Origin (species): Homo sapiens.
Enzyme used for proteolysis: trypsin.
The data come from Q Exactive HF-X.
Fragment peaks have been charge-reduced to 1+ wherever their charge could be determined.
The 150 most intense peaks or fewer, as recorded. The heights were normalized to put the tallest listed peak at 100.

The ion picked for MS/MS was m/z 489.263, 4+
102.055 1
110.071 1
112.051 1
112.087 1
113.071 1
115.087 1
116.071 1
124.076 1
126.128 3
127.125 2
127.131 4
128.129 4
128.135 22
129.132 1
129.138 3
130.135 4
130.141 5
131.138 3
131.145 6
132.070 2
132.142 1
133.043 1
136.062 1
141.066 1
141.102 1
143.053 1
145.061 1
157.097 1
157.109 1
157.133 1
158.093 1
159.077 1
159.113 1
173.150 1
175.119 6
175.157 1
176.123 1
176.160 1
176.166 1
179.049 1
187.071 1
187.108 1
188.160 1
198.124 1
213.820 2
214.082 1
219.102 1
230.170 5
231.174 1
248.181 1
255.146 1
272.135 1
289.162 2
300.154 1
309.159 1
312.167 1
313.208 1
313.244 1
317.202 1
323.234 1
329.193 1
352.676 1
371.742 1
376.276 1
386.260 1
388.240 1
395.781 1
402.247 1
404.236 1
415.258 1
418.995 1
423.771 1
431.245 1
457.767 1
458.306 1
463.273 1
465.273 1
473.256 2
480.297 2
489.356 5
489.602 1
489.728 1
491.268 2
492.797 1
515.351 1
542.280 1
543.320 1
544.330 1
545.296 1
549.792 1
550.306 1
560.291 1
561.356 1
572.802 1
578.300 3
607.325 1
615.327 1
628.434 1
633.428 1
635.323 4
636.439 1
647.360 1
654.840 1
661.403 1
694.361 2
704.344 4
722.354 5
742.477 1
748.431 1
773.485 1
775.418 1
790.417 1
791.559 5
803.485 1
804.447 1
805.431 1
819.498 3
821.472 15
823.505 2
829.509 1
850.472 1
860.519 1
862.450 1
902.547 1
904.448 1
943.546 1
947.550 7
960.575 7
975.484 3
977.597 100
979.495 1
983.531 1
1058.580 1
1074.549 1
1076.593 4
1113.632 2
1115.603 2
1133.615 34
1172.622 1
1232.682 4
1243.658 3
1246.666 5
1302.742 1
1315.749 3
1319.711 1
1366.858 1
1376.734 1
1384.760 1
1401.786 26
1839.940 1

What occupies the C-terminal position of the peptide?
Arginine, i.e. R.

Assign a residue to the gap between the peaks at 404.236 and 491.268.
The spacing comes out at 87.032. That corresponds to serine (S), residue mass 87.032.

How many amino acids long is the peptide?
Residues: 16.

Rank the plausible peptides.
(+229.16)-SSSSGSVGESSSK(+229.16)GPR (near certain, 99%)

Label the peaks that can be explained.
175.119 (y1 +R), 329.193 (y3 +GP), 773.485 (y5 +SK(+229.16)), 860.519 (y6 +S), 947.550 (y7 +S), 1076.593 (y8 +E), 1133.615 (y9 +G), 1232.682 (y10 +V), 1319.711 (y11 +S), 1376.734 (y12 +G), 317.202 (b1 +(+229.16)-S), 404.236 (b2 +S), 491.268 (b3 +S), 578.300 (b4 +S), 635.323 (b5 +G), 722.354 (b6 +S), 157.109 (y1-H2O), 158.093 (y1-NH3), 255.146 (y2-NH3), 312.167 (y3-NH3), 465.273 (y7-H2O++), 1058.580 (y8-H2O), 1115.603 (y9-H2O), 473.256 (b3-H2O), 560.291 (b4-H2O), 704.344 (b6-H2O), 463.273 (a3), 550.306 (a4), 607.325 (a5), 694.361 (a6), 102.055 (immonium E), 112.087 (immonium R-NH3), 230.170 (whole tag), 126.128 (reporter ion), 127.125 (reporter ion), 127.131 (reporter ion), 128.129 (reporter ion), 128.135 (reporter ion), 129.132 (reporter ion), 129.138 (reporter ion), 130.135 (reporter ion), 130.141 (reporter ion), 131.138 (reporter ion), 131.145 (reporter ion), 132.142 (reporter ion 13C), 176.123 (y1 13C), 231.174 (whole tag 13C)